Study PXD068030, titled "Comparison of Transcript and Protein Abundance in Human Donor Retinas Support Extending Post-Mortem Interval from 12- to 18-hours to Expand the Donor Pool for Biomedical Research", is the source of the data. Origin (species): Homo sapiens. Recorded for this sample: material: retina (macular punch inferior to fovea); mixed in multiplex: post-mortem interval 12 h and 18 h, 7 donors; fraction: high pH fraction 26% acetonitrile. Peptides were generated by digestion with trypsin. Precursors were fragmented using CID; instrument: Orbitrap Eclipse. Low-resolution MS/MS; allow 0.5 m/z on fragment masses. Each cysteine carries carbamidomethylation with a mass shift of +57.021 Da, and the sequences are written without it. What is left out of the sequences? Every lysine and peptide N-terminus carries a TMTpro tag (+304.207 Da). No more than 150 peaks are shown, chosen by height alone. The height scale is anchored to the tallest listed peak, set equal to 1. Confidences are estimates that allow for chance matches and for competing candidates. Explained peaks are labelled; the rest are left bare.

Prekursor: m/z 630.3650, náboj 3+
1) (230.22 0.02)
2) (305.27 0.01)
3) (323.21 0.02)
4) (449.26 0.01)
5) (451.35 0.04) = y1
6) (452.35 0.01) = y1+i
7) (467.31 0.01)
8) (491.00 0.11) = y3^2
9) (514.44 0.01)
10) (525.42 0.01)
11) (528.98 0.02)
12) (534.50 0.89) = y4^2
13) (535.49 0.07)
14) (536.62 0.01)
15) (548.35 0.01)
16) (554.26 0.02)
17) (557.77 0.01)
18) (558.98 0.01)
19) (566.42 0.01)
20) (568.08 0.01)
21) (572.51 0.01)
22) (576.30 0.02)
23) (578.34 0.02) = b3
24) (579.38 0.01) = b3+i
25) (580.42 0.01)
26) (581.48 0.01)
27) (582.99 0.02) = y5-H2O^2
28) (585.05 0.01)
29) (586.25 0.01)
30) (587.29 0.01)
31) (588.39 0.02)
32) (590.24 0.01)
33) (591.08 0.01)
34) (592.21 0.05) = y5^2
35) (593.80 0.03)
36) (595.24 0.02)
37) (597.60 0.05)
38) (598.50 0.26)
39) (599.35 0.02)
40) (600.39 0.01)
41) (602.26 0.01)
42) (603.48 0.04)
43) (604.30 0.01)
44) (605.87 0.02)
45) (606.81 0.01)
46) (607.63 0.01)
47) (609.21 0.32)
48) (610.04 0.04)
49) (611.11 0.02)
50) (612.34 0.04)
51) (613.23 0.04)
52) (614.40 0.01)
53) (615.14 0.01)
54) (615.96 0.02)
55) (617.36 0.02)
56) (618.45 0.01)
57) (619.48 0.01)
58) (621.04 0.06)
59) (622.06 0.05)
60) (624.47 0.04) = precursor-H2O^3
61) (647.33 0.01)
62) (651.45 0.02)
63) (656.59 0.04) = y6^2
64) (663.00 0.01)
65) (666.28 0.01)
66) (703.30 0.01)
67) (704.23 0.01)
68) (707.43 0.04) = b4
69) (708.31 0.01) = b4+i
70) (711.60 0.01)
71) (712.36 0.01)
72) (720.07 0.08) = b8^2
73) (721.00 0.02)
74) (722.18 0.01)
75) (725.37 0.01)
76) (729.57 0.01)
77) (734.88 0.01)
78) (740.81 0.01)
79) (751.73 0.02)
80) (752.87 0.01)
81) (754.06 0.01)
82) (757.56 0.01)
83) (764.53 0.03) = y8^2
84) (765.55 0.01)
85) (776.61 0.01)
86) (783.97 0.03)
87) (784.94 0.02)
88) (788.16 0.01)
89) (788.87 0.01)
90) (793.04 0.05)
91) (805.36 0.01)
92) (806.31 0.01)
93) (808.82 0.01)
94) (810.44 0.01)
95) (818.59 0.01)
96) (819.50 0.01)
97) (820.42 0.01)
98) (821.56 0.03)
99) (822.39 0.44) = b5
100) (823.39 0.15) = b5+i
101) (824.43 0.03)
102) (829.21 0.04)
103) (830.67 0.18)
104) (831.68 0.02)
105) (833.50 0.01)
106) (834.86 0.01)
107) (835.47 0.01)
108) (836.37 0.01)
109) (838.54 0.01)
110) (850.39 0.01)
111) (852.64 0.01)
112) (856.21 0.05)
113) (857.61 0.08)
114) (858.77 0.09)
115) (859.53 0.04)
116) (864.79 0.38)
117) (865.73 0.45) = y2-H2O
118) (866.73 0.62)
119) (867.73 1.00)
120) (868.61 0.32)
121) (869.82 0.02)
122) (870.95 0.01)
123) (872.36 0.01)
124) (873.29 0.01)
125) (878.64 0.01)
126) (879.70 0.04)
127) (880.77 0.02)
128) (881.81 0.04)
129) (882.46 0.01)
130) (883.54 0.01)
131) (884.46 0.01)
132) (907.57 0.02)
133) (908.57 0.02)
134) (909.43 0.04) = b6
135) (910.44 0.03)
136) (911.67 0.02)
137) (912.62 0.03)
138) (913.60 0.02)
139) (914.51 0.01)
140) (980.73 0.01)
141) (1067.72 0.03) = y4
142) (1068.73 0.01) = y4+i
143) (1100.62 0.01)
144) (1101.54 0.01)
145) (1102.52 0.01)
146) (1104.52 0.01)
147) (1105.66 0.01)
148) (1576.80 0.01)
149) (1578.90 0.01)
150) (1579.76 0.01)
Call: GSEEDSPKK
Estimated probability: 0.99
PTMs: only the fixed ones
Chemical formula: C63[13C]21H140N14[15N]6O27
Theoretical neutral mass: 1888.0723 Da
Error: +0.4 ppm
Explained intensity: 33%
Backbone bonds with an ion: 6 of 8
Protein match: 17S U2 SnRNP complex component HTATSF1 (HTATSF1, O43719)
Position in protein: 493-501
Taxon: Homo sapiens
Precursor neutral mass: 1888.073 Da